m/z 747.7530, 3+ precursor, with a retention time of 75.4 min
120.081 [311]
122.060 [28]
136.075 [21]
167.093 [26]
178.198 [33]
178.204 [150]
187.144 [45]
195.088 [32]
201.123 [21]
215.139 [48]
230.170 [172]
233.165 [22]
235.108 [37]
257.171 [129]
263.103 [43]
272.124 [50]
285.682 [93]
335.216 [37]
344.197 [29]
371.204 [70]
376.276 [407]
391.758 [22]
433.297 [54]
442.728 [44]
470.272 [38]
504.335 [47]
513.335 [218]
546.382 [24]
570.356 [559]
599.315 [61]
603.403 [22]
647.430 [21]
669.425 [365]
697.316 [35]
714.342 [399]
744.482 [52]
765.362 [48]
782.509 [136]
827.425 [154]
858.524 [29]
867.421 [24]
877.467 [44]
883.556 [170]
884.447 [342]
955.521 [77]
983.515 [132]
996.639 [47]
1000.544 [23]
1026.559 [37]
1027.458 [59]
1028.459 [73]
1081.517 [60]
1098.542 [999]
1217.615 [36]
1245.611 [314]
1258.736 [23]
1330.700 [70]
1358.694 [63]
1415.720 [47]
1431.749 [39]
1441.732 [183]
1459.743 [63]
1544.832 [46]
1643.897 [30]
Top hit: RVDVEDLGVDFLTIVGHK(tmt)
Certainty: 99%
Monoisotopic mass: 2240.2368 Da
Error: +0.2 ppm
Intensity explained: 87%
Cleavages seen: 15 of 17
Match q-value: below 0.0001
Source protein: Selenocysteine lyase (Scly, Q9JLI6)
Species: Mus musculus
Annotated peaks:
120.081 [311] (b2-NH3++)
122.060 [28] (unknown)
136.075 [21] (unknown)
167.093 [26] (internal-GH-CO)
178.198 [33] (unknown)
178.204 [150] (unknown)
187.144 [45] (internal-LT-CO)
195.088 [32] (internal-GH)
201.123 [21] (unknown)
215.139 [48] (internal-LT)
230.170 [172] (tag ion)
233.165 [22] (unknown)
235.108 [37] (internal-DF-CO)
257.171 [129] (y2++)
263.103 [43] (internal-DF)
272.124 [50] (internal-GVD)
285.682 [93] (y3++)
335.216 [37] (y4++)
344.197 [29] (unknown)
371.204 [70] (b3+)
376.276 [407] (y1+)
391.758 [22] (y5++)
433.297 [54] (unknown)
442.728 [44] (b8++)
470.272 [38] (b4+)
504.335 [47] (unknown)
513.335 [218] (y2+)
546.382 [24] (unknown)
570.356 [559] (y3+)
599.315 [61] (b5+)
603.403 [22] (unknown)
647.430 [21] (unknown)
669.425 [365] (y4+)
697.316 [35] (b6-NH3+)
714.342 [399] (b6+)
744.482 [52] (unknown)
765.362 [48] (unknown)
782.509 [136] (y5+)
827.425 [154] (b7+)
858.524 [29] (unknown)
867.421 [24] (b8-NH3+)
877.467 [44] (unknown)
883.556 [170] (y6+)
884.447 [342] (b8+)
955.521 [77] (a9+)
983.515 [132] (b9+)
996.639 [47] (y7+)
1000.544 [23] (unknown)
1026.559 [37] (unknown)
1027.458 [59] (unknown)
1028.459 [73] (unknown)
1081.517 [60] (b10-NH3+)
1098.542 [999] (b10+)
1217.615 [36] (a11+)
1245.611 [314] (b11+)
1258.736 [23] (y9+)
1330.700 [70] (a12+)
1358.694 [63] (b12+)
1415.720 [47] (unknown)
1431.749 [39] (a13+)
1441.732 [183] (b13-H2O+)
1459.743 [63] (b13+)
1544.832 [46] (unknown)
1643.897 [30] (unknown)

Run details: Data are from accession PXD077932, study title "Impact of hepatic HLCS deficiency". Sample organism: Mus musculus. The sample: run type: fraction series; material: liver; genotype: Hlcs floxed; time: 24 h fasted; tmt mix: eGFP-injected control and iCre-injected Hlcs liver knockout; fraction: 3. Peptides were generated by digestion with trypsin. Instrument: Orbitrap Fusion Lumos; fragmentation: HCD.